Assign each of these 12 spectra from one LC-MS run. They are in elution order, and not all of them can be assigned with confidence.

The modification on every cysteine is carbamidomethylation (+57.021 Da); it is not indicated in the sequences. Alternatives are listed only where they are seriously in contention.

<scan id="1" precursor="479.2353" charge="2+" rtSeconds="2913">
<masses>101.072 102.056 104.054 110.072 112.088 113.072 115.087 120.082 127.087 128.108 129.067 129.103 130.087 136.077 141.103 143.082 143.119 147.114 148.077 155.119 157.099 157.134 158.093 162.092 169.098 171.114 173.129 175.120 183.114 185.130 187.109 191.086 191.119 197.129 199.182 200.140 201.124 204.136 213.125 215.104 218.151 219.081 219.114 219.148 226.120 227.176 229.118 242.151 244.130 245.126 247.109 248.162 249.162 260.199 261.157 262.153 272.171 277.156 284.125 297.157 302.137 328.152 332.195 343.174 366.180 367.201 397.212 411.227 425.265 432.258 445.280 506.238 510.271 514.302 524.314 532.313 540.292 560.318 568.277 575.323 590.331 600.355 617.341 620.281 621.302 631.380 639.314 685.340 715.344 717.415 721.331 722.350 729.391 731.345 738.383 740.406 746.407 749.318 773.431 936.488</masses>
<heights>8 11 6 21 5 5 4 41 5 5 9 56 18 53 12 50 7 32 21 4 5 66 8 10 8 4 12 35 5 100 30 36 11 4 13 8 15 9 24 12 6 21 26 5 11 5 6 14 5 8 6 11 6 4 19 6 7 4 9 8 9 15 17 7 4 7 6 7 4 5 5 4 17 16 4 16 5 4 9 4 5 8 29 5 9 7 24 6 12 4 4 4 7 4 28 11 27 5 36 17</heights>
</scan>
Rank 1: SMVETFSR via the M+1 peak - leaning
Fragment matches: 102.056 (immonium E), 104.054 (immonium M), 112.088 (immonium R-NH3), 120.082 (immonium F), 158.093 (y1-NH3), 175.120 (y1), 191.086 (a2), 219.081 (b2), 245.126 (y2-NH3), 262.153 (y2), 510.271 (y4), 621.302 (y5-H2O), 639.314 (y5), 738.383 (y6)

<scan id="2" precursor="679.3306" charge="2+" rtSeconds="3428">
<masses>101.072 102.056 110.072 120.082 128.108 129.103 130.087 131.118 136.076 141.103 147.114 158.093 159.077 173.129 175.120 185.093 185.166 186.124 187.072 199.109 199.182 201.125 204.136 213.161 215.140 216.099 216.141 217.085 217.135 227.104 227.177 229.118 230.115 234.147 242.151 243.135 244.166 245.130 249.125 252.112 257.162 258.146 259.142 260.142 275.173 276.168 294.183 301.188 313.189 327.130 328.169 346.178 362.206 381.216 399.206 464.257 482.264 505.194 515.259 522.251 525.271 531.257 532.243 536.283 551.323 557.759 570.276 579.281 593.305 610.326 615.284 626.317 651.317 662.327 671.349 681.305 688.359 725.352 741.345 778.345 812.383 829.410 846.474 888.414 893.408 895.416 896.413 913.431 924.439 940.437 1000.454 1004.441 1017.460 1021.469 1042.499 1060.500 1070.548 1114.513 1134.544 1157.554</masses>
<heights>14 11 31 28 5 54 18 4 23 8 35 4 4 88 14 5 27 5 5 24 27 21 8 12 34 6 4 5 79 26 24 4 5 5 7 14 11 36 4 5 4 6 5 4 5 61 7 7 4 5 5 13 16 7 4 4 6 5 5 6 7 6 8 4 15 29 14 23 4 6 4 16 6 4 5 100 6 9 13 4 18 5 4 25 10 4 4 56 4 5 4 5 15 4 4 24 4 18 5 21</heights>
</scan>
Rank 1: LEPEYDQTSFK via the M+1 peak - fairly confident
Chemical formula: C61H89N13O22
Intensity explained: 25%
Fragment matches: 101.072 (immonium Q), 102.056 (immonium E), 120.082 (immonium F), 129.103 (y1-H2O), 130.087 (y1-NH3), 136.076 (immonium Y), 147.114 (y1), 215.140 (a2), 243.135 (b2), 294.183 (y2), 381.216 (y3), 464.257 (y4-H2O), 482.264 (y4), 557.759 (y9 2+), 610.326 (y5), 725.352 (y6), 888.414 (y7), 1017.460 (y8), 1114.513 (y9)

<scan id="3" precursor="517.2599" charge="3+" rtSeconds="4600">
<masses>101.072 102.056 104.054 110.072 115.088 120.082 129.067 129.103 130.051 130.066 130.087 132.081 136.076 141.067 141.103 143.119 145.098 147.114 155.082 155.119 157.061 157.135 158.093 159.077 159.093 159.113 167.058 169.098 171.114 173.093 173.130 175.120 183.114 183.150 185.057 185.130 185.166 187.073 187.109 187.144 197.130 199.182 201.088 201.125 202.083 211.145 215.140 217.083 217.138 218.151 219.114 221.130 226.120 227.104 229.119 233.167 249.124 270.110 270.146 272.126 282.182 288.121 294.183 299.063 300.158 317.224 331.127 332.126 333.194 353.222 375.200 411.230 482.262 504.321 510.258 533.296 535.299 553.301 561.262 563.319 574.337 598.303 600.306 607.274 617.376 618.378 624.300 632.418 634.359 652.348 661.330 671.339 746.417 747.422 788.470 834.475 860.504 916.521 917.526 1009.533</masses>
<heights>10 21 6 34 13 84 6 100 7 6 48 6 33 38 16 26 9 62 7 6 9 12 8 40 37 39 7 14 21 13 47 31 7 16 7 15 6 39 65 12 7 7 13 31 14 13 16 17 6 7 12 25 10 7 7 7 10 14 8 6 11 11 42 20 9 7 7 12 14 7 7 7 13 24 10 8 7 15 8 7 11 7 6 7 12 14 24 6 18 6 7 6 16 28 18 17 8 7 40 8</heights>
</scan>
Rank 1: APIAEAADSVNSEFK via the M+1 peak - confident
Chemical formula: C67H105N17O25
Intensity explained: 28%
Fragment matches: 102.056 (immonium E), 120.082 (immonium F), 129.103 (y1-H2O), 130.087 (y1-NH3), 141.103 (a2), 147.114 (y1), 169.098 (b2), 272.126 (int. AEA), 282.182 (b3), 294.183 (y2), 331.127 (int. NSE), 353.222 (b4), 482.262 (b5), 510.258 (y4), 553.301 (b6), 607.274 (y5-NH3), 624.300 (y5)

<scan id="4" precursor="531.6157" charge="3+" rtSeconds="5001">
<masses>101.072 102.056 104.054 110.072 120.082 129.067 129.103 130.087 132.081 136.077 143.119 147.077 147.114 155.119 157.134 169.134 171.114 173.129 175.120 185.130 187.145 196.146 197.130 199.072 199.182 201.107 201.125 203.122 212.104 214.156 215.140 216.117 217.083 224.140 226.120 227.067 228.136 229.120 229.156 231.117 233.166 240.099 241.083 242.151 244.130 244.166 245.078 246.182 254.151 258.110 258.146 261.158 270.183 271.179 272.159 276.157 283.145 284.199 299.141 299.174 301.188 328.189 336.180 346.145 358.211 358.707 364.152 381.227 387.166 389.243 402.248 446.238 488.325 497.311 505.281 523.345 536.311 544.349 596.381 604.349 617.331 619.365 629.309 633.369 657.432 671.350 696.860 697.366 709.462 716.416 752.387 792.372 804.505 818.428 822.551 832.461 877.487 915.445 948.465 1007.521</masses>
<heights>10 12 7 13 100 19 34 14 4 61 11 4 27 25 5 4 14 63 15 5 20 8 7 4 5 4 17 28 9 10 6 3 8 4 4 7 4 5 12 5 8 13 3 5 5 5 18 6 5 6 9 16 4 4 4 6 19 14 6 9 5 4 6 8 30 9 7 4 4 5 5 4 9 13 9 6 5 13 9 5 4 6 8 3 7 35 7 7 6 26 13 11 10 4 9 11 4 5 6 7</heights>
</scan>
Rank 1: SLGLTNPGTIENLNK + a sodium ion in place of a proton (+21.982 Da) (site open) - tentative
Fragment matches: 129.103 (y1-H2O), 130.087 (y1-NH3), 147.114 (y1), 173.129 (a2), 201.125 (b2), 244.130 (y2-NH3), 258.146 (b3), 261.158 (y2), 696.860 (y13 2+), 697.366 (y13 2+ isotope), 752.387 (y6), 1007.521 (y9)

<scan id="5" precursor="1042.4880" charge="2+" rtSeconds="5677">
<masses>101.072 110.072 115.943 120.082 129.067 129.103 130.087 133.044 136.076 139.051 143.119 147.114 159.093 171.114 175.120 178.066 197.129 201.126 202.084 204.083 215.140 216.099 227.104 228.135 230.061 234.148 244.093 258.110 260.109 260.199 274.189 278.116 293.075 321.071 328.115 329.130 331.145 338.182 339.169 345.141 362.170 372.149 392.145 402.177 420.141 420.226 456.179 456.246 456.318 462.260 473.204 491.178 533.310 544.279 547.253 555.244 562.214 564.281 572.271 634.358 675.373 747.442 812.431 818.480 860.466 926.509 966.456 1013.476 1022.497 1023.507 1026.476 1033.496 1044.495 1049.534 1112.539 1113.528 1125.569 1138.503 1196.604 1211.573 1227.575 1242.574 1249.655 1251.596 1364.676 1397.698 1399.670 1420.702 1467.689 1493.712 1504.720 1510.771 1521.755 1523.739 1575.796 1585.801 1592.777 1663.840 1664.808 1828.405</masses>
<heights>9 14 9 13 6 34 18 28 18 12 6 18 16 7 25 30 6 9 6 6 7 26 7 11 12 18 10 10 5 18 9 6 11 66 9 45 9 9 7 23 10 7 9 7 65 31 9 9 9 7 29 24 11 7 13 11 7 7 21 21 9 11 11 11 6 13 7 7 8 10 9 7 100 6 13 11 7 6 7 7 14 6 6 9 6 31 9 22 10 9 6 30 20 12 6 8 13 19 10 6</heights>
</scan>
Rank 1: CCVAATGNNSTEALTLWSK via the M+1 peak - confident
Chemical formula: C86H139N25O31S2
Intensity explained: 35%
Fragment matches: 129.103 (y1-H2O), 130.087 (y1-NH3), 133.044 (a1), 147.114 (y1), 159.093 (immonium W), 234.148 (y2), 293.075 (a2), 321.071 (b2), 331.145 (int. CVA), 392.145 (a3), 420.141 (b3), 420.226 (y3), 491.178 (b4), 533.310 (y4), 562.214 (b5), 634.358 (y5), 747.442 (y6), 818.480 (y7), 1249.655 (y11), 1420.702 (y13), 1504.720 (y14-NH3), 1521.755 (y14), 1575.796 (y15-NH3), 1592.777 (y15), 1663.840 (y16)

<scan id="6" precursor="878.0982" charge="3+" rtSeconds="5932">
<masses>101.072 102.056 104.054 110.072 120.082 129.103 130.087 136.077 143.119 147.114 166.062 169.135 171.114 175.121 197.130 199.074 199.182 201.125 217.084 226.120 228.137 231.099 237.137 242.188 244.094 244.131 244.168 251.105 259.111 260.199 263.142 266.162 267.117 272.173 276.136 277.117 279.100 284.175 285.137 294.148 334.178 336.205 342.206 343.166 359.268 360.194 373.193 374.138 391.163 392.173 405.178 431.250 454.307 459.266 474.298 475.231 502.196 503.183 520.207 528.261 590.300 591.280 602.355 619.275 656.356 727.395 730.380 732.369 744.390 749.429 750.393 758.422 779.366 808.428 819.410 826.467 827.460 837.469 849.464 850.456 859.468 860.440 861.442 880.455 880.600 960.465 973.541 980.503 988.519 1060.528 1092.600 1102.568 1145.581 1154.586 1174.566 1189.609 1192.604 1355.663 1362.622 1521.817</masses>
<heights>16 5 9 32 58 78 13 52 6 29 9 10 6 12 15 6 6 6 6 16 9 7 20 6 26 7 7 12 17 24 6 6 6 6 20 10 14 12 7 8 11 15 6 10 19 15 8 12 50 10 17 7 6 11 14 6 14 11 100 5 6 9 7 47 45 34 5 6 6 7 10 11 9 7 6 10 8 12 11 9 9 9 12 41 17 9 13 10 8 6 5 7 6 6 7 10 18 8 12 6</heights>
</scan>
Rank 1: FDKPVYVMYGNQSEFVAPQFHK via the M+1 peak - fairly confident; else FDKPVYVMYGN[Deamidated]QSEFVAPQFHK - doubtful
Chemical formula: C124H175N29O33S
Intensity explained: 35%
Fragment matches (top candidate): 101.072 (immonium Q), 102.056 (immonium E), 104.054 (immonium M), 110.072 (immonium H), 120.082 (immonium F), 129.103 (y1-H2O), 130.087 (y1-NH3), 136.077 (immonium Y), 147.114 (y1), 266.162 (y2-H2O), 284.175 (y2), 360.194 (int. PVY), 373.193 (b3-H2O), 431.250 (y3), 459.266 (int. PVYV), 656.356 (y5), 727.395 (y6), 732.369 (b6-H2O), 750.393 (b6), 826.467 (y7), 849.464 (b7), 973.541 (y8), 980.503 (b8), 1102.568 (y9), 1174.566 (b20 2+), 1189.609 (y10)

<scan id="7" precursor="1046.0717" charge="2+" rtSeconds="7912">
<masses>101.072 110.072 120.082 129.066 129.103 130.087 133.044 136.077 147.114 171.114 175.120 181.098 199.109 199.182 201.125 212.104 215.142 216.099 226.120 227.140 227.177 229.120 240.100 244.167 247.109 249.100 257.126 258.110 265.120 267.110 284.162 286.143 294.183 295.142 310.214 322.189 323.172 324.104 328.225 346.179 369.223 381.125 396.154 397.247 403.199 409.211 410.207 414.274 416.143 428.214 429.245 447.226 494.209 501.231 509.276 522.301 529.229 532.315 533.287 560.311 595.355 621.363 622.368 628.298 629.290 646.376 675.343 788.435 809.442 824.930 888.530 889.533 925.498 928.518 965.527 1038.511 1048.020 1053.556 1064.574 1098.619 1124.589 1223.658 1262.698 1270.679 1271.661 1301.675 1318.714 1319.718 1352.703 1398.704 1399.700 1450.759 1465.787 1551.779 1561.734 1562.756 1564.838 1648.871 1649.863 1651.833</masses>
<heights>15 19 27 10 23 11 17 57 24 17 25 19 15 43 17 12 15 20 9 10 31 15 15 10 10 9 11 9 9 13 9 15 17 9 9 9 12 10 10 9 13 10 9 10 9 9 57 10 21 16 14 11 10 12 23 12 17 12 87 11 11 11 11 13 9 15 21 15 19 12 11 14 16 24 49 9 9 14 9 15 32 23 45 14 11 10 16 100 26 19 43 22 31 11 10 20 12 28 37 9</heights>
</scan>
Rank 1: LITNPTMGPTVGVYIPNFR via the M+1 peak - confident
Chemical formula: C96H152N24O26S
Intensity explained: 36%
Fragment matches: 120.082 (immonium F), 136.077 (immonium Y), 175.120 (y1), 199.182 (a2), 227.177 (b2), 310.214 (b3-H2O), 322.189 (y2), 328.225 (b3), 522.301 (b5-NH3), 533.287 (y4), 622.368 (b6-H2O), 646.376 (y5), 809.442 (y6), 824.930 (y15 2+), 925.498 (b9), 965.527 (y8), 1262.698 (y11), 1319.718 (y12), 1450.759 (y13), 1648.871 (y15), 1649.863 (y15 isotope)

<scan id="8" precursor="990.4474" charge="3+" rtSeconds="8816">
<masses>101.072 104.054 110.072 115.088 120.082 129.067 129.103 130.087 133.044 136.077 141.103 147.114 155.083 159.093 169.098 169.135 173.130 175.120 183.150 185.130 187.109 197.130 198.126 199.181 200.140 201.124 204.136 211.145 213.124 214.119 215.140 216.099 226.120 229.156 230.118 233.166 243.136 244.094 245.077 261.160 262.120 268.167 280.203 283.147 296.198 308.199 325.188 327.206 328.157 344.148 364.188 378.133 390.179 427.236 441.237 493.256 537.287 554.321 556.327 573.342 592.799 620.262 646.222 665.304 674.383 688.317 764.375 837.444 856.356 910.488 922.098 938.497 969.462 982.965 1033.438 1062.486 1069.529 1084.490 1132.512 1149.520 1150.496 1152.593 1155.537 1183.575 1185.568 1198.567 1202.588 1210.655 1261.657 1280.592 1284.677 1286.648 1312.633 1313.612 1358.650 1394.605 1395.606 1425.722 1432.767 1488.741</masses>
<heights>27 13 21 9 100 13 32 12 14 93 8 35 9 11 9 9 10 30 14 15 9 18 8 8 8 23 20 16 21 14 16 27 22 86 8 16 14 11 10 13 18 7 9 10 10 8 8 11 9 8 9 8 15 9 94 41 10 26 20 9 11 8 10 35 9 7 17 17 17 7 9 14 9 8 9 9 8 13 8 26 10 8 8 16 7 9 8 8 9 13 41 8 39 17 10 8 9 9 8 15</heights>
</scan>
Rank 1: FNQLAMDETFYLTNMCPQVGDGFNR via the M+1 peak - fairly confident
Chemical formula: C129H190N34O41S3
Intensity explained: 28%
Fragment matches: 101.072 (immonium Q), 104.054 (immonium M), 120.082 (immonium F), 133.044 (immonium C(cam)), 136.077 (immonium Y), 175.120 (y1), 262.120 (b2), 325.188 (int. PQV), 390.179 (b3), 427.236 (int. NQLA), 493.256 (y4), 665.304 (y6), 688.317 (b6-NH3), 764.375 (y7), 1033.438 (b9-NH3), 1149.520 (y10), 1394.605 (y12), 1395.606 (y12 isotope)

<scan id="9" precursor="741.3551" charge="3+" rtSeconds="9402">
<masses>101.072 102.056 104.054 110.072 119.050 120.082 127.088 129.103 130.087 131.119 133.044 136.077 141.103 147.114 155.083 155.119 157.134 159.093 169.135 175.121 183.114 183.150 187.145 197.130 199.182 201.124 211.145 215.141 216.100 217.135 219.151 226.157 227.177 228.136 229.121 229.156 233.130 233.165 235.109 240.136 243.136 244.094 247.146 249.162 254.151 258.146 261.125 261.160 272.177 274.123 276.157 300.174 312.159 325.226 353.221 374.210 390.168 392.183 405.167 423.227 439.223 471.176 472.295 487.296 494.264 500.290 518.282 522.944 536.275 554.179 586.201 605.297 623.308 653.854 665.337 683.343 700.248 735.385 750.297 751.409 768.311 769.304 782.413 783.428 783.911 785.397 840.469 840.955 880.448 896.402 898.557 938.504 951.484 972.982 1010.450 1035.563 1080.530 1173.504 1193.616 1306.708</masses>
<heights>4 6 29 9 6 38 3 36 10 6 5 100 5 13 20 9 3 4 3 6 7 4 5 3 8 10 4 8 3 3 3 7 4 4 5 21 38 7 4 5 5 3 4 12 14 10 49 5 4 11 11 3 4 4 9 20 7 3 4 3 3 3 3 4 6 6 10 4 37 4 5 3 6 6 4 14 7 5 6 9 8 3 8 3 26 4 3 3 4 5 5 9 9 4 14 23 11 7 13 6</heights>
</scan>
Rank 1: LCMFDTISSMPGVVFPYEK via the M+1 peak - confident
Chemical formula: C101H153N21O29S3
Intensity explained: 45%
Fragment matches: 102.056 (immonium E), 104.054 (immonium M), 120.082 (immonium F), 129.103 (y1-H2O), 130.087 (y1-NH3), 133.044 (immonium C(cam)), 136.077 (immonium Y), 147.114 (y1), 254.151 (int. PGV), 258.146 (y2-H2O), 274.123 (b2), 276.157 (y2), 353.221 (int. PGVV), 390.168 (int. PYE), 405.167 (b3), 439.223 (y3), 500.290 (int. PGVVF), 518.282 (y9 2+), 536.275 (y4), 554.179 (int. CMFD), 665.337 (y5-H2O), 683.343 (y5), 750.297 (b6-H2O), 768.311 (b6), 782.413 (y6), 938.504 (y8), 1035.563 (y9)

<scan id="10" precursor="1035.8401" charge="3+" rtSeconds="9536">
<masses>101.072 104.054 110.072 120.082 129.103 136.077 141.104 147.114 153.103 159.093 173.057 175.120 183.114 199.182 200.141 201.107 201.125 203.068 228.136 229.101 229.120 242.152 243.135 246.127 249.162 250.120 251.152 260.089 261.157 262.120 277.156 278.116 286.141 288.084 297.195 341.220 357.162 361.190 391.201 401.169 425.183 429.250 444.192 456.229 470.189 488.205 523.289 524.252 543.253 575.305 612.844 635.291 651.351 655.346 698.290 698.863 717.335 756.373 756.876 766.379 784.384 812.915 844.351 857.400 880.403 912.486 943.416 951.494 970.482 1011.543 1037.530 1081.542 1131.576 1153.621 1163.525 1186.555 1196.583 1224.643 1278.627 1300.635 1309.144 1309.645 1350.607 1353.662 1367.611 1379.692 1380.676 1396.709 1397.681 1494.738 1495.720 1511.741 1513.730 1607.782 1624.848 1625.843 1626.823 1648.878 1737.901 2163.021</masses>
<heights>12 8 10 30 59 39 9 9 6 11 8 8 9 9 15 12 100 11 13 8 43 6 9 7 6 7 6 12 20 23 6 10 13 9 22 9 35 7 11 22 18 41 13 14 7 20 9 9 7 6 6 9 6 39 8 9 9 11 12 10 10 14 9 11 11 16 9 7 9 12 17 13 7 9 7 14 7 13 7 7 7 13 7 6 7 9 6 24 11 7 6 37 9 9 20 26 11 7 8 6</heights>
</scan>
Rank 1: DLGDSPMQVFNYILN[Deamidated]GDAAAVKEPEPAKN via the M+1 peak - fairly confident
Chemical formula: C136H210N34O47S
Intensity explained: 73%
Fragment matches: 101.072 (immonium Q), 104.054 (immonium M), 120.082 (immonium F), 136.077 (immonium Y), 173.057 (int. GD), 200.141 (int. AK), 201.107 (int. PM-CO), 201.125 (a2), 203.068 (int. DS), 228.136 (int. QV), 229.101 (int. PM), 229.120 (b2), 242.152 (int. AAV), 249.162 (int. YI-CO), 250.120 (int. NY-CO), 260.089 (int. GDS), 261.157 (y2), 262.120 (int. FN), 277.156 (int. YI), 278.116 (int. NY), 286.141 (b3), 288.084 (int. N[Deamidated]GD), 297.195 (int. PAK), 357.162 (int. PMQ), 361.190 (int. VFN), 391.201 (int. NYI), 401.169 (b4), 425.183 (int. FNY), 429.250 (y4), 444.192 (int. SPMQ), 456.229 (int. PMQV), 470.189 (b5-H2O), 488.205 (b5), 523.289 (int. PEPAK), 524.252 (int. VFNY), 612.844 (y12 2+), 655.346 (y6), 698.290 (b7-H2O), 698.863 (y14 2+), 756.373 (y15 2+), 756.876 (y15 2+ isotope), 766.379 (y7-H2O), 784.384 (y7), 812.915 (y16 2+), 844.351 (b8), 912.486 (y8), 943.416 (b9), 1011.543 (y9), 1081.542 (y20 2+), 1153.621 (y11), 1224.643 (y12), 1300.635 (y24-NH3 2+), 1309.144 (y24 2+), 1309.645 (y24 2+ isotope), 1367.611 (b12), 1379.692 (y14-NH3), 1396.709 (y14), 1511.741 (y15), 1607.782 (y16-NH3), 1624.848 (y16), 1625.843 (y16 isotope), 1737.901 (y17)

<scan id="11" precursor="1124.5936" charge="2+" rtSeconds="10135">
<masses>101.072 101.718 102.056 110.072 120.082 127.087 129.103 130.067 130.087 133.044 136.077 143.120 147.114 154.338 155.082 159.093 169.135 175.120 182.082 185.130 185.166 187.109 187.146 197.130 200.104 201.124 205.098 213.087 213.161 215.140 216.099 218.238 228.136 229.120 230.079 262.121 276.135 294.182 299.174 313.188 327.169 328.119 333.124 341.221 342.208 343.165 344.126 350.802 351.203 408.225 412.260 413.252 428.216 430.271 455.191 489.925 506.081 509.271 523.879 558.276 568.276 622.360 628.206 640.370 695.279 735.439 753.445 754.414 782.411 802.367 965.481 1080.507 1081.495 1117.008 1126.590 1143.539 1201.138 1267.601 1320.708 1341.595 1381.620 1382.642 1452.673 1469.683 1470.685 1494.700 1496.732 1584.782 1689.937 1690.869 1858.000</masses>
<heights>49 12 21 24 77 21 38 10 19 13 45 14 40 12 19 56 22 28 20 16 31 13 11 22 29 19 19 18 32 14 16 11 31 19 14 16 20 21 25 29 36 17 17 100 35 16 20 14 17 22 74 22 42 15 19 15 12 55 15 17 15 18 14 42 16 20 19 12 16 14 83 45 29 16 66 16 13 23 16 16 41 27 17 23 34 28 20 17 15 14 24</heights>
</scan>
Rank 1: IVQAIDLLDSVDPDMITNFK via the M+1 peak - confident
Chemical formula: C100H163N23O33S
Intensity explained: 41%
Fragment matches: 101.072 (immonium Q), 120.082 (immonium F), 129.103 (y1-H2O), 130.087 (y1-NH3), 147.114 (y1), 185.166 (a2), 213.161 (b2), 294.182 (y2), 299.174 (int. VQA), 313.188 (int. QAI), 341.221 (b3), 344.126 (int. PDM), 408.225 (y3), 412.260 (b4), 428.216 (int. QAID), 509.271 (y4), 622.360 (y5), 640.370 (b6), 735.439 (b7-H2O), 753.445 (b7), 965.481 (y8), 1080.507 (y9), 1381.620 (y12)

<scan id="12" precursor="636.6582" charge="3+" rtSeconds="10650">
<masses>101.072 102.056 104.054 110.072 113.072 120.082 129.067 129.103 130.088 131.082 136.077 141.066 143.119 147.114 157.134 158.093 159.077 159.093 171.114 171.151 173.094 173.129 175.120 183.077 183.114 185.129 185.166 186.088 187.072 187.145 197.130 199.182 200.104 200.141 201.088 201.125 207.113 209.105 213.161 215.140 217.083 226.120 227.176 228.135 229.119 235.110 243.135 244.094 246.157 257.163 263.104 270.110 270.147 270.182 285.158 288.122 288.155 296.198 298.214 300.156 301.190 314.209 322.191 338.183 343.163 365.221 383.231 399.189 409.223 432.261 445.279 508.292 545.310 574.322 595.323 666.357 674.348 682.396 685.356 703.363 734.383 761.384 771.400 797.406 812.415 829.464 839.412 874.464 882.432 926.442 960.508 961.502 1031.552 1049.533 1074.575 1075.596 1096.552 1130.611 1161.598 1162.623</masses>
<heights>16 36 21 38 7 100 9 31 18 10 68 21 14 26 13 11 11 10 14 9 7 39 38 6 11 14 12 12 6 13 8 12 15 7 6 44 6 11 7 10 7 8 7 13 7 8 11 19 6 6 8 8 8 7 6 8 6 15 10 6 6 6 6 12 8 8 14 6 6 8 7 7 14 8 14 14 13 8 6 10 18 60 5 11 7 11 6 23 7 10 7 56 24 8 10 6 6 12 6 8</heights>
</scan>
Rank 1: GTEFDGAVVAMFHLLGSR via the M+1 peak - fairly confident
Chemical formula: C85H131N23O25S
Intensity explained: 29%
Fragment matches: 102.056 (immonium E), 104.054 (immonium M), 110.072 (immonium H), 120.082 (immonium F), 131.082 (a2), 141.066 (b2-H2O), 158.093 (y1-NH3), 159.077 (b2), 175.120 (y1), 228.135 (int. GAV), 244.094 (int. DGA), 270.110 (b3-H2O), 270.182 (int. AVV), 288.122 (b3), 343.163 (int. DGAV), 432.261 (y4), 682.396 (y6), 829.464 (y7), 960.508 (y8), 1031.552 (y9), 1130.611 (y10)

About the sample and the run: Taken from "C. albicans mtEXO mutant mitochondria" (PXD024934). The sample analysed here came from Candida albicans. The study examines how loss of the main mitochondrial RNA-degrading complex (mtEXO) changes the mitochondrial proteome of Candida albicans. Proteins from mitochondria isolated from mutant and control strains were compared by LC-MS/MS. The sample: material: isolated mitochondria; extract: FASP trypsin digest. Digestion was done with trypsin. MS/MS on LTQ Orbitrap Elite, fragmentation by HCD.